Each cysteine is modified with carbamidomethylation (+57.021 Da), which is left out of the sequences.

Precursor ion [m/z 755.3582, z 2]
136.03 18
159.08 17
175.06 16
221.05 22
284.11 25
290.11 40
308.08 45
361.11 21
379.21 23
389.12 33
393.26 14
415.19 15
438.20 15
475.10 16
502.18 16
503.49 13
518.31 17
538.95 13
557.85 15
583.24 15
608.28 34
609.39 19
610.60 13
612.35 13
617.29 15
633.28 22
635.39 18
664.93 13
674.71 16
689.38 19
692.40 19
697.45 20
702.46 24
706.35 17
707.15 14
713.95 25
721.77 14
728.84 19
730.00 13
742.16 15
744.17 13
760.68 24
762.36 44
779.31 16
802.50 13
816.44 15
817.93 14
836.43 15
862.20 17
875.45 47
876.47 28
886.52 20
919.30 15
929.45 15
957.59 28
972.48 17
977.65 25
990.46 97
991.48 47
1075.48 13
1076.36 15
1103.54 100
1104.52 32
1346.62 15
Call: YGSVIDIEMSMHK
How sure: high
Modified residues: none; Chemical formula: C65H104N16O21S2; Monoisotopic mass: 1508.7003 Da; Precursor error: +1.0 ppm; Matched intensity: 48%; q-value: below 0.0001; Precursor neutral mass: 1508.702 Da; Stretches of unproven order: M9-S10, H12-K13
Peak labels:
  221.05 b2+
  284.11 y2+
  290.11 b3-H2O+
  308.08 b3+
  379.21 a4+
  389.12 b4-H2O+
  415.19 y3+
  438.20 y7++
  502.18 y4+ or b5-H2O+
  617.29 b6-H2O+
  633.28 y5+
  635.39 b6+
  762.36 y6+
  875.45 y7+
  876.47 y7+ 13C
  990.46 y8+
  991.48 y8+ 13C
  1103.54 y9+
  1104.52 y9+ 13C
  1346.62 y12+

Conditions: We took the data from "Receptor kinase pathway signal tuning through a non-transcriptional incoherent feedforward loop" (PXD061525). Species of origin: Arabidopsis thaliana. The sample: treatment: CLE45 peptide; material: roots; dose: 20 nM; time: 3 h treatment; extract: anti-GFP immunoprecipitate, gel lane 15-250 kDa. enzyme=trypsin. Acquired on Orbitrap Fusion. Expect fragment mass errors of up to 0.5 m/z.